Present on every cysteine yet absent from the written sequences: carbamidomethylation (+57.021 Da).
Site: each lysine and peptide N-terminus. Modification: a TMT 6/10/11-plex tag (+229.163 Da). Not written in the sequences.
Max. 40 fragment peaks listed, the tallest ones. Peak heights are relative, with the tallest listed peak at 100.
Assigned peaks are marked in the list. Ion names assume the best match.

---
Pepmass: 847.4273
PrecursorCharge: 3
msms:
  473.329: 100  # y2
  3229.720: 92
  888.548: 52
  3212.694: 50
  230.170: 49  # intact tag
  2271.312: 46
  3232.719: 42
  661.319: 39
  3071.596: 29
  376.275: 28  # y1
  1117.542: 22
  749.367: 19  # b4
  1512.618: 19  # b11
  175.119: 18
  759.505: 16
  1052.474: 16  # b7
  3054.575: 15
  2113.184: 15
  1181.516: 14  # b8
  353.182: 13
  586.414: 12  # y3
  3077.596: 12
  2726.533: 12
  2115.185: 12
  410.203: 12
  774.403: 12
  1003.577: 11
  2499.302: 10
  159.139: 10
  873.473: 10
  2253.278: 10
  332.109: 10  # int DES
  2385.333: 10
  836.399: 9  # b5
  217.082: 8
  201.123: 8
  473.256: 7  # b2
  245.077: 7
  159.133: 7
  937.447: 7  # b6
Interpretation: QDFESTDESEDIESLIPK
Est. probability: 99%
Runners-up: nothing close
PTMs: only the fixed ones | Formula: C104[13C]8H176N22[15N]2O42 | Precursor error: +0.7 ppm | Matched intensity: 33% | Bonds covered: 10 of 17 | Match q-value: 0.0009 | Taxon: Homo sapiens | Order taken from the database: Q1-D2, F3-E4, S9-D11, I12-L15

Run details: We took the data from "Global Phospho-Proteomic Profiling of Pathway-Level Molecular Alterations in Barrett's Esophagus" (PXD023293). Organism: Homo sapiens. Conditions of this sample: material: esophageal biopsy; multiplexed: Barrett's esophagus, paired adjacent normal and non-Barrett's control biopsies. Proteolysis was carried out with trypsin. Measurements were performed with Q Exactive HF-X as the instrument. Note that fragments of known charge are reported as if singly charged.